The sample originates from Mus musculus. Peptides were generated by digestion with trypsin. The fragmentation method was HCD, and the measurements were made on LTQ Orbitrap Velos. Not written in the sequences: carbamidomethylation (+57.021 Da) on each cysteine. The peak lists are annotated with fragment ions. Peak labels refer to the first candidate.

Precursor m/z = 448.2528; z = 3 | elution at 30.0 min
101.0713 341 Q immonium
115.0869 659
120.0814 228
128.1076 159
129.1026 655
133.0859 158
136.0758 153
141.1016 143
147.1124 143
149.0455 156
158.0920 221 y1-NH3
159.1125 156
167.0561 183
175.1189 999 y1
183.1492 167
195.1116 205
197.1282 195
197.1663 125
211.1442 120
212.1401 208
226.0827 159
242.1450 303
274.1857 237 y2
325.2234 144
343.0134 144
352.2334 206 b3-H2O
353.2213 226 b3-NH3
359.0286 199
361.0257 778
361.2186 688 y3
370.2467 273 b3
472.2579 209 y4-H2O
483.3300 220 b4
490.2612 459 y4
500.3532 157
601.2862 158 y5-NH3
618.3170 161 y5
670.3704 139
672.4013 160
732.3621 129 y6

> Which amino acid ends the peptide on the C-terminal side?
The residue is arginine (R).

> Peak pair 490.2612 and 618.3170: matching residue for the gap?
A residue mass of 128.0586, that of glutamine (Q), matches the observed gap of 128.0558.

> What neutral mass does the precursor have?
Applying (m/z − 1.00728) × 3 yields 1341.737 Da.

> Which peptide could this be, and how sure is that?
KLQLQNQESVR
Estimated confidence: confident

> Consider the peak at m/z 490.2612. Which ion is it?
At m/z 490.2612 the ion is y4, which denotes the last 4 residues (ESVR), charge 1+.

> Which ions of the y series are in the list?
y1, y2, y3, y4, y5 and y6.

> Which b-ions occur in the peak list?
b3 and b4.